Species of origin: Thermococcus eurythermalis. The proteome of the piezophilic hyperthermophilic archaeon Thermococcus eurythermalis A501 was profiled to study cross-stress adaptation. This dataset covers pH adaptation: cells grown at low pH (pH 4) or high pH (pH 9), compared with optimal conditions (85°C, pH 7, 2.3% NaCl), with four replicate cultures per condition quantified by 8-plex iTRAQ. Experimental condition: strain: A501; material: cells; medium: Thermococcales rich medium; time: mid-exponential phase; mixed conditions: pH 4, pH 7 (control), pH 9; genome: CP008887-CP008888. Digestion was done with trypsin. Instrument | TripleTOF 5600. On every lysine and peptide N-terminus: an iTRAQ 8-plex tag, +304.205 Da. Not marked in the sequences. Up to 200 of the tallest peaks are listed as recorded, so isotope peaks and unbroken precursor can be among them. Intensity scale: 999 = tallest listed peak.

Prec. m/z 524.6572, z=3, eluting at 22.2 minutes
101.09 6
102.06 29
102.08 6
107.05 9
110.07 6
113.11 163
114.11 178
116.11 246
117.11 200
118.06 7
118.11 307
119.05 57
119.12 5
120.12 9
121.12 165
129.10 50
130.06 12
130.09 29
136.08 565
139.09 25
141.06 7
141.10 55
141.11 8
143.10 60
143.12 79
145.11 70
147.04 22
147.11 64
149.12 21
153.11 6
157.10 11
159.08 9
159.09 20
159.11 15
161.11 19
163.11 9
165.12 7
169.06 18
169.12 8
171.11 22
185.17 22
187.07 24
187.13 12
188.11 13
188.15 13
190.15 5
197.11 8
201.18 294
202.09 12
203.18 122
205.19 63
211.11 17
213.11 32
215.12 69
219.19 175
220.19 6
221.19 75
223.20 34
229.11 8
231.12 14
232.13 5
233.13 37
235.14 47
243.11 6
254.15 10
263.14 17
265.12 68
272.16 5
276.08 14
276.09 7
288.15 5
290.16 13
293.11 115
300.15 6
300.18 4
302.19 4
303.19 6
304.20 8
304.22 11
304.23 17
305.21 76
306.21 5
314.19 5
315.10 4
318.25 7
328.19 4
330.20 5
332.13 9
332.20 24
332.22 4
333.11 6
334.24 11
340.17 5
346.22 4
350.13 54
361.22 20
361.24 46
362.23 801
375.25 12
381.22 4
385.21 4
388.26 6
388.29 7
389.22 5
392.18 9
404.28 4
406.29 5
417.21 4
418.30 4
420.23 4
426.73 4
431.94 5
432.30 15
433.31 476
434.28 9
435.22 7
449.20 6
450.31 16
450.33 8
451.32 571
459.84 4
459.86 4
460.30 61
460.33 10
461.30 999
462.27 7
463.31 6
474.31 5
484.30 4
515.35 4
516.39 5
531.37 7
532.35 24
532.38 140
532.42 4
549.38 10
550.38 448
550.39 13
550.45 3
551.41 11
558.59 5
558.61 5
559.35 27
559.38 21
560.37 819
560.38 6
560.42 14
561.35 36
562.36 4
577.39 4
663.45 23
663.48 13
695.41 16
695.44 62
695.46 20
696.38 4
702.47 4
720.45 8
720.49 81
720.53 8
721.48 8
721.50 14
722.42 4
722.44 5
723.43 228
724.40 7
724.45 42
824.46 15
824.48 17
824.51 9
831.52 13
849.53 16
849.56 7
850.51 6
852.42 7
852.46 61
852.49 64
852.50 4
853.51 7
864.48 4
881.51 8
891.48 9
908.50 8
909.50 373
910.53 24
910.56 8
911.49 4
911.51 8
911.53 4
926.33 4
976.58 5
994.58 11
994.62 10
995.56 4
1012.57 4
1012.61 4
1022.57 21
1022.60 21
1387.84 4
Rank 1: GVVYEGIVK - high
Calculated monoisotopic mass: 1570.9544 Da | Backbone bonds with an ion: 8 of 8 | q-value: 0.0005 | From protein: Phosphoenolpyruvate synthase (TEU_06000, A0A097QTV2) | Taxon: Thermococcus eurythermalis | Measured neutral mass: 1570.950 Da
Interpreted peaks:
461.30: b_2
560.37: b_3
362.23: b_1
451.32: y_1
136.08: imm. Y
433.31: a_2
909.50: b_6
118.11: reporter
116.11: reporter
723.43: b_4
117.11: reporter
114.11: reporter
121.12: reporter
113.11: reporter
532.38: a_3
293.11: internal YE
720.49: y_4
143.12: internal GI-CO
305.21: whole tag
265.12: internal YE-CO
695.44: a_4
350.13: internal YEG
235.14: internal VY-CO
102.06: imm. E
187.07: internal EG
171.11: internal GI
169.06: internal EG-H2O
263.14: internal VY
849.53: y_5
721.50: y_4 13C
831.52: y_5-H2O
550.39: y_2
994.58: y_6-H2O
334.24: a_1
332.13: internal YEG-H2O
891.48: b_6-H2O
392.18: internal VYE
120.12: reporter
159.08: internal EG-CO
881.51: a_6
300.15: internal EGI
449.20: internal VYEG
119.12: reporter
702.47: y_4-H2O